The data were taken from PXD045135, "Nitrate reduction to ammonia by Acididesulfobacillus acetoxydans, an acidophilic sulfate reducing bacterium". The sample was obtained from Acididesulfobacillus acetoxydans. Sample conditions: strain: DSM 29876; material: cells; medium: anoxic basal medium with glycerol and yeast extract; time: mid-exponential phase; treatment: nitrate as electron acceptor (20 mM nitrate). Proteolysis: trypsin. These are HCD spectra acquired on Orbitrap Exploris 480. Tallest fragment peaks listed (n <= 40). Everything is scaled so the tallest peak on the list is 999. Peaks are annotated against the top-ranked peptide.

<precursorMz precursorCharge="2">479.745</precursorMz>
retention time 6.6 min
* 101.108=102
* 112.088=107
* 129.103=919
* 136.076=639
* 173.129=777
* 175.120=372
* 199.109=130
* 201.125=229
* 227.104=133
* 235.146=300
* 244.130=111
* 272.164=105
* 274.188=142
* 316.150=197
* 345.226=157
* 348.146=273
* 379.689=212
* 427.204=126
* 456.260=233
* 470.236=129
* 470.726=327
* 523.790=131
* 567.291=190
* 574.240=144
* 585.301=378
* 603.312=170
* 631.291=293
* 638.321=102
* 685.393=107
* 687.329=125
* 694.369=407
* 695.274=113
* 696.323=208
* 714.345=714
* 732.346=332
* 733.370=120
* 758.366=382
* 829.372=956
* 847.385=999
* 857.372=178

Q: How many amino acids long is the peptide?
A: Length: 8 residues.

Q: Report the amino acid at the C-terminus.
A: R (arginine).

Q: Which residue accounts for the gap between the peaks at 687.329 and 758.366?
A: Subtraction gives 71.037, which matches the residue mass of alanine (A) (71.037).

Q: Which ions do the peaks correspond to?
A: 175.120 is y1, 427.204 is y3, 574.240 is y4, 687.329 is y5, 758.366 is y6, 379.689 is y6++, 201.125 is b2, 272.164 is b3, 694.369 is y6-CH4SO, 173.129 is a2, 112.088 is imm R-NH3

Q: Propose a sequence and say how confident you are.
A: SIALM[+15.9949]HDR, probability 0.99

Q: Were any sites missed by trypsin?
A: Missed cleavages: none.

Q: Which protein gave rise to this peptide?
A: Glutamate synthase large subunit domain 1 stand-alone protein (DEACI_1340, A0A8S0XVY5), residues 34 to 41.

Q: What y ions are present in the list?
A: y1, y3, y4, y5 and y6.